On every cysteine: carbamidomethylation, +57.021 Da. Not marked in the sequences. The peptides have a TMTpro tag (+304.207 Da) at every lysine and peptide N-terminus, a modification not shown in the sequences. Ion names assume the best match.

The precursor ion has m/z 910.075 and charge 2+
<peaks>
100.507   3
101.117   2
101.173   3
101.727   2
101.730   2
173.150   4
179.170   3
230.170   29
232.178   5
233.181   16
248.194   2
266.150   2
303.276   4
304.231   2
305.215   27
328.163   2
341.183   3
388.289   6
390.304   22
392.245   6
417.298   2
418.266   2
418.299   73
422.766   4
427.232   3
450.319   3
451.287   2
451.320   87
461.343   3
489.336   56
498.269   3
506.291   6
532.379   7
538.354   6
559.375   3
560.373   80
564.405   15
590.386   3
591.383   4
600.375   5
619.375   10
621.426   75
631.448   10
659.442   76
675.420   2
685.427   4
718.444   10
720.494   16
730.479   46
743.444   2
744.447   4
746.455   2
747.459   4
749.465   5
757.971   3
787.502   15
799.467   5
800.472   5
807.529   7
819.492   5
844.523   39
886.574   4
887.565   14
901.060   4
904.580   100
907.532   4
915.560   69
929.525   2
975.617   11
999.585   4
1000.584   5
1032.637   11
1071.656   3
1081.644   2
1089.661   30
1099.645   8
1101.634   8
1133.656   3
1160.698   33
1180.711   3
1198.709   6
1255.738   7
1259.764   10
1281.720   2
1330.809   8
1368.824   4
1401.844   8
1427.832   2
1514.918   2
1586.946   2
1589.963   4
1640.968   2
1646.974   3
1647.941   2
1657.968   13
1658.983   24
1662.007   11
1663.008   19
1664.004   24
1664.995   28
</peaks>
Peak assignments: 305.215 = cleaved tag; 341.183 = internal PSVG; 390.304 = a1; 418.299 = b1; 451.320 = y1; 461.343 = a2; 489.336 = b2; 532.379 = a3; 560.373 = b3; 564.405 = y2; 621.426 = y3; 631.448 = a4; 659.442 = b4; 720.494 = y4; 730.479 = b5; 787.502 = b6; 807.529 = y5; 844.523 = b7; 886.574 = y6-H2O; 887.565 = a8; 901.060 = p-H2O++; 904.580 = y6; 915.560 = b8; 975.617 = y7; 1032.637 = y8; 1071.656 = y9-H2O; 1081.644 = b10-H2O; 1089.661 = y9; 1099.645 = b10; 1160.698 = y10; 1180.711 = b11-H2O; 1198.709 = b11; 1255.738 = b12; 1259.764 = y11; 1330.809 = y12; 1368.824 = b13; 1401.844 = y13
Proposed peptide: LAAVAGGAPSVGIK (0.90)
Theoretical neutral mass: 1818.1224 Da; Share of listed intensity explained: 73%; Backbone bonds with an ion: 13 of 13; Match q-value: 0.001; Source protein: Proteasome subunit alpha type-2 (PSMA2, P25787); Position in protein: 26-39; Protein's organism: Homo sapiens; Peptide ends: one end was not made by the enzyme; Order not shown by the fragments: none

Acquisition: In terms of species, the sample is from Homo sapiens. Experimental condition: material: cells; health: childhood B cell precursor acute lymphoblastic leukemia; extract: soluble protein after heat treatment; fraction: 56. Digested with trypsin. Mass spectrometer Q Exactive HF, fragmentation HCD.